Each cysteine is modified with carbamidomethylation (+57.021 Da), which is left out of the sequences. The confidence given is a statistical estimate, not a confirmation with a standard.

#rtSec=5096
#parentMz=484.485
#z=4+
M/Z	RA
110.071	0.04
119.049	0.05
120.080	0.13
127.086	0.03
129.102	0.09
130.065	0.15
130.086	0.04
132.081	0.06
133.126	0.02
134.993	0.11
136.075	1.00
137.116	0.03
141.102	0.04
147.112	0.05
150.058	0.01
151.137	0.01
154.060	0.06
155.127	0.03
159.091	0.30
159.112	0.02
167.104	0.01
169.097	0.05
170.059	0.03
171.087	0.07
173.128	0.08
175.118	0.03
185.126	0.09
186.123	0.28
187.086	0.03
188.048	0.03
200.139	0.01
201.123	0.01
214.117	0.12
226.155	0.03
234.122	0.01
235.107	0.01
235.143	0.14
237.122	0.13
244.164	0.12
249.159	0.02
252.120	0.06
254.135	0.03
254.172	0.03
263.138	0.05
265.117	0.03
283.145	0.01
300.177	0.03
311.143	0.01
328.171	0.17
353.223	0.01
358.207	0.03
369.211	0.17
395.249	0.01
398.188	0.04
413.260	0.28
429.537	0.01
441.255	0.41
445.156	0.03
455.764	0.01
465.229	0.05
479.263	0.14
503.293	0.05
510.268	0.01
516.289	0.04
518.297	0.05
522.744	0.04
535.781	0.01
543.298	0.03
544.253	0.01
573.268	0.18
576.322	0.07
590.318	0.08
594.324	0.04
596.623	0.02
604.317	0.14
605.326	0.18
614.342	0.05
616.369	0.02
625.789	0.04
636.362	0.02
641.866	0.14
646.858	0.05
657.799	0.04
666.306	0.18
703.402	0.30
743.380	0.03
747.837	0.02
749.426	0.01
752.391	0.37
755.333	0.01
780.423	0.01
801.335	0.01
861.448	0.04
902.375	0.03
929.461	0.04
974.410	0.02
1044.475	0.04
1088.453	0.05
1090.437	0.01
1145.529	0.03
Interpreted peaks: [(147.112, "y1"), (244.164, "y2"), (358.207, "y3"), (237.122, "y4++"), (743.380, "y6"), (929.461, "y7"), (465.229, "y7++"), (1044.475, "y8"), (522.744, "y8++"), (1145.529, "y9"), (573.268, "y9++"), (666.306, "y10++"), (747.837, "y11++"), (328.171, "b3"), (441.255, "b4"), (604.317, "b5"), (129.102, "y1-H2O"), (130.086, "y1-NH3"), (226.155, "y2-H2O"), (657.799, "y10-NH3++"), (311.143, "b3-NH3"), (300.177, "a3"), (413.260, "a4"), (576.322, "a5"), (136.075, "immonium Y"), (159.091, "immonium W")]
Assignment: RGNLYWTDWNRDNPK
How sure: almost certain, 99%
Modified residues: none
Protein: Nidogen-1 (NID1, P14543)
Location: 1075-1089
Residues the ladder does not order: R1-N3, N10-R11

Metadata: The sample was prepared from Homo sapiens. The sample: material: cultured cells; method: SILAC triplex (light, medium, heavy), Q Exactive HCD DDA; mixed cell types: embryonic stem cells, embryonic stem cell-derived MSC, bone marrow-derived MSC; extract: chromatin-bound protein fraction; fraction: 11. Fragmentation: HCD.